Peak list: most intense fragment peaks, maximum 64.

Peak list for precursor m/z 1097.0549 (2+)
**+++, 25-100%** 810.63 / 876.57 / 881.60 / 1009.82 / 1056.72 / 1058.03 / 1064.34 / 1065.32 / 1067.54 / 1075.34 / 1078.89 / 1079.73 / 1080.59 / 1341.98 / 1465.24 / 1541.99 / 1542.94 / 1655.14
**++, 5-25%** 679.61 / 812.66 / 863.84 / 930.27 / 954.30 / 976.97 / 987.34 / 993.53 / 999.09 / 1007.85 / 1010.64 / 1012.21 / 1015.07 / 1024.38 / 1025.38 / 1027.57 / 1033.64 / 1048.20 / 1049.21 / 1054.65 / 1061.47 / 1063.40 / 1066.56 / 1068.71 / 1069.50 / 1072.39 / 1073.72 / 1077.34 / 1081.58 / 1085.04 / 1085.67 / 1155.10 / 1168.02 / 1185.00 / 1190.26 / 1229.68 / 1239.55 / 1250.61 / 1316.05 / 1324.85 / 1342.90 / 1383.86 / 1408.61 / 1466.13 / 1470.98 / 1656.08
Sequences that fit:
* VSGPVVIAENM[Oxidation]AGAAMYELVR (confidence 90%)
Molecular formula: C95H157N25O30S2 | Monoisotopic mass: 2192.0970 Da | Backbone bonds with an ion: 9 of 20 | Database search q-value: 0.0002 | Taxon: Selaginella moellendorffii | Precursor neutral mass: 2192.095 Da | Residues the ladder does not order: V1-V6, N10-M11, G13-A14, Y17-R21
Peak assignments: 679.61 is y5 | 810.63 is y6 | 881.60 is y7 | 1009.82 is y9 | 1010.64 is y9 isotope | 1080.59 is y10 | 1081.58 is y10 isotope | 1185.00 is b12 | 1324.85 is y12-NH3 | 1341.98 is y12 | 1342.90 is y12 isotope | 1383.86 is b15 | 1470.98 is y13 | 1541.99 is y14 | 1542.94 is y14 isotope | 1655.14 is y15 | 1656.08 is y15 isotope

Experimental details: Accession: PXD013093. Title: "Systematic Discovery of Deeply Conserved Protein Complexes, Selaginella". Taxonomy: Selaginella moellendorffii. The protease used was trypsin. These spectra were measured on Orbitrap Fusion Lumos. Fragments were measured at unit resolution, so match them within 0.5 m/z.